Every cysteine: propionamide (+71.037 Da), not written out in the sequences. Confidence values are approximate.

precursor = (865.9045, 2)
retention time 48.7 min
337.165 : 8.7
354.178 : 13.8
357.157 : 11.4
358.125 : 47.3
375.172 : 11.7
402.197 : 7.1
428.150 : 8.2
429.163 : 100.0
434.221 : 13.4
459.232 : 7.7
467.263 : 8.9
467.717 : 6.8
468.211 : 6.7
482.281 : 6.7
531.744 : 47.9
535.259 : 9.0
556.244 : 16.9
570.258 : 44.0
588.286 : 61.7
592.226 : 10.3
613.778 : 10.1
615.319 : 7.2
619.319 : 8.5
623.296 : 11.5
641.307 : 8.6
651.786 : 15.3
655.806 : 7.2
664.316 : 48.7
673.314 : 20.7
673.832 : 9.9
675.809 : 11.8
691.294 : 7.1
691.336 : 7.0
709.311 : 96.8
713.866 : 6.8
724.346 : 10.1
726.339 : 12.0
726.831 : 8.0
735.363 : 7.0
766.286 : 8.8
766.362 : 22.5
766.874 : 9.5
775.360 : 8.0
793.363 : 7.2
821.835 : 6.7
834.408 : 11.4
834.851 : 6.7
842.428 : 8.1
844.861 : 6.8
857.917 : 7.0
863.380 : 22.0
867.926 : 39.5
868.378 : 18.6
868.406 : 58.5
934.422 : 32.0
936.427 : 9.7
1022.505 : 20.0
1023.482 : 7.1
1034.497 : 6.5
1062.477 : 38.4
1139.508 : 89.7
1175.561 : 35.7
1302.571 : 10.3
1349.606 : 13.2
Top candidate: HAQPTCPGAQLCTVY
Confidence: 99%
Modified residues: only the fixed ones
Molecular formula: C74H115N21O23S2
Calculated mass: 1729.7916 Da
Error: +1.6 ppm
Intensity explained: 41%
Protein's organism: Homo sapiens
Neutral mass: 1729.794 Da
Peptide ends: one end was not made by the enzyme
Fragment assignments: 556.244: y4 | 1022.505: y9 | 337.165: b3 | 434.221: b4 | 535.259: b5 | 709.311: b6 | 863.380: b8 | 934.422: b9 | 467.717: b9(2+) | 1062.477: b10 | 531.744: b10(2+) | 1175.561: b11 | 588.286: b11(2+) | 1349.606: b12 | 775.360: b14(2+) | 691.294: b6-H2O | 766.362: b14-H2O(2+) | 354.178: PGAQ internal | 357.157: CTV-H2O internal | 375.172: CTV internal | 467.263: PGAQL internal | 641.307: PGAQLC internal

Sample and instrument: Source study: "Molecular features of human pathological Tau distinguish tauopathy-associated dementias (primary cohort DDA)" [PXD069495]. Source organism: Homo sapiens. Conditions of this sample: material: cerebral cortex; clinical group: Alzheimer disease; extract: sarkosyl-insoluble fraction. enzyme=trypsin. Measurements were performed with timsTOF Pro as the instrument.